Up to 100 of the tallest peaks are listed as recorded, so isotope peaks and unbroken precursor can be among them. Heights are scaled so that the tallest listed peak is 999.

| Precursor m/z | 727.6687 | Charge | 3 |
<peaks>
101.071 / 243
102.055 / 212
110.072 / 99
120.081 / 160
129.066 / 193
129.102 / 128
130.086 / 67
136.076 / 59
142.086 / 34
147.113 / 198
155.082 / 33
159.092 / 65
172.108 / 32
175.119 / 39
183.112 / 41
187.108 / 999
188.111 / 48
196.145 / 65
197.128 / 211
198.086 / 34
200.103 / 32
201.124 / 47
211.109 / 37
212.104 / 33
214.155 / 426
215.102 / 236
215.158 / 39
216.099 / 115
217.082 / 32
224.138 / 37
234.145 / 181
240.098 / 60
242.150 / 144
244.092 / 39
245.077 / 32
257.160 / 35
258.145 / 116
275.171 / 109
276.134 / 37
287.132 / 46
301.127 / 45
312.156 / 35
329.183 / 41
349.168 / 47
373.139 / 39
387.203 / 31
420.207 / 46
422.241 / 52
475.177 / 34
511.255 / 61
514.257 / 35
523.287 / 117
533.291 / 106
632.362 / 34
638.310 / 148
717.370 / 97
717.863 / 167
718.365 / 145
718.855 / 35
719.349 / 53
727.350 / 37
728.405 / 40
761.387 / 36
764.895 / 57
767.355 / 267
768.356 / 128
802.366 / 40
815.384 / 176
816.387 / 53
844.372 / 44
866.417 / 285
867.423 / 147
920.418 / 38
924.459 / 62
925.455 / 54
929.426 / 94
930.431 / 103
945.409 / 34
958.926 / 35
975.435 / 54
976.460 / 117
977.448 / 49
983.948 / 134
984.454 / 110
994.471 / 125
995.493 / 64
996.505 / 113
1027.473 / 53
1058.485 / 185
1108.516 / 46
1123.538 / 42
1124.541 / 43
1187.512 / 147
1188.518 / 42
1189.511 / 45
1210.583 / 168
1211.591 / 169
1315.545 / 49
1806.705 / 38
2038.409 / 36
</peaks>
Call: DVSDRIENEEQVEDTFQK (confidence 0.99)
Modifications: none; Elemental formula: C90H141N25O38; Monoisotopic mass: 2179.9869 Da; Mass error: -1.2 ppm; Bond coverage: 13 of 17; Protein match: Midasin (Mdn1, A2ANY6); Residues: 4684-4701; Protein's organism: Mus musculus; Measured neutral mass: 2179.984 Da; Residues the ladder does not order: D1-V2, S3-R5, I6-E7
Labelled peaks: 187.11: a2, 866.42: y7, 767.36: y6, 101.07: imm. Q, 215.10: b2, 102.06: imm. E, 147.11: y1, 1058.49: b9, 815.38: b7, 120.08: imm. F, 638.31: y5, 867.42: y7 isotope, 1187.51: b10, 983.95: y16++, 768.36: y6 isotope, 129.10: y1-H2O, 994.47: y8, 976.46: y8-H2O, 523.29: y4, 258.15: y2-NH3, 216.10: int. EN-CO, 984.45: y16++ isotope, 275.17: y2, 930.43: b8 isotope, 929.43: b8, 130.09: y1-NH3, 975.44: y16-NH3++, 816.39: b7 isotope, 422.24: y3, 977.45: y8-NH3, 188.11: a2 isotope, 287.13: b5++, 1189.51: b10 2nd isotope, 1124.54: y9 isotope, 1188.52: b10 isotope, 1123.54: y9, 244.09: int. EN, 276.13: int. FQ, 257.16: y2-H2O, 514.26: int. DRIE, 945.41: b16-NH3++, 217.08: int. DT, 245.08: int. ED
Likely interfering peptide: QISQAYEVLADSK, charge 2, m/z 726.37; its peaks: 234.15: y2, 242.15: b2, 329.18: b3, 349.17: y3, 420.21: y4, 533.29: y5, 632.36: y6, 924.46: y8

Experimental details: The sample was prepared from Mus musculus. Sample conditions: strain: E14 embryonic stem cells; material: nuclear extract; genotype: endogenous N-terminal FLAG-HA-tagged Kat6b; treatment: FLAG affinity purification, bait KAT6B; extract: anti-FLAG pull-down eluate, in-gel trypsin digest. Proteins were subjected to digestion with trypsin. Instrument and fragmentation method: Orbitrap Fusion Lumos, HCD.